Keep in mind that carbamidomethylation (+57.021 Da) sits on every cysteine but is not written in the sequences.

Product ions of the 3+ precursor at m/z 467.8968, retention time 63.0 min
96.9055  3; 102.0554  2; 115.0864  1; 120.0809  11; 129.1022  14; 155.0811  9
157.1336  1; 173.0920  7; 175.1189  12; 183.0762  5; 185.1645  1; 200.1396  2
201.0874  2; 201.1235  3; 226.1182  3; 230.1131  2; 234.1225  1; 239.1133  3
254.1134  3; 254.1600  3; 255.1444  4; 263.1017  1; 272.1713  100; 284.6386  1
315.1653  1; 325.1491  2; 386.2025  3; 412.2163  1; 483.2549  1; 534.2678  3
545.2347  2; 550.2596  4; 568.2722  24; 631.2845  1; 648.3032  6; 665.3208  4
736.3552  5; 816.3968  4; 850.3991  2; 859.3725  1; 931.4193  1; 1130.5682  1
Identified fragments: 175.1189 is y1 +R, 272.1713 is y2 +P, 534.2678 is y4 +FD, 648.3032 is y5 +N, 816.3968 is y7 +PA, 931.4193 is y8 +D, 1130.5682 is y10 +AK, 201.0874 is b2 +EA, 254.1600 is y2-H2O, 255.1444 is y2-NH3, 631.2845 is y5-NH3, 183.0762 is b2-H2O, 254.1134 is b3-H2O, 325.1491 is b4-H2O, 568.2722 is b6-H2O, 284.6386 is b6-H2O(2+), 665.3208 is b7-H2O, 736.3552 is b8-H2O, 850.3991 is b9-H2O, 102.0554 is a1, 173.0920 is a2, 200.1396 is int AK, 263.1017 is int FD, 315.1653 is int AKD, 386.2025 is int AAKD, 412.2163 is int AKDP, 545.2347 is int PANFD, 120.0809 is Imm-F
ID: EAAAKDPANFDPR
Probability: 0.99
Mods: none; Monoisotopic mass: 1400.6684 Da; Mass error: +0.1 ppm; Explained intensity: 81%; Bond coverage: 8 of 12; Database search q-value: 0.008; Precursor neutral mass: 1400.669 Da; Residues the ladder does not order: E1-A2, A4-K5, P7-A8, F10-D11

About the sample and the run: Biological source: Phormidium sp. OSCR. Experimental condition: material: cell pellet; treatment: 13C-bicarbonate (2% 13C); setting: stirred photobioreactor, 16:8 h light:dark. Proteolysis was carried out with trypsin. Tandem mass spectra were obtained on Q Exactive by means of HCD fragmentation.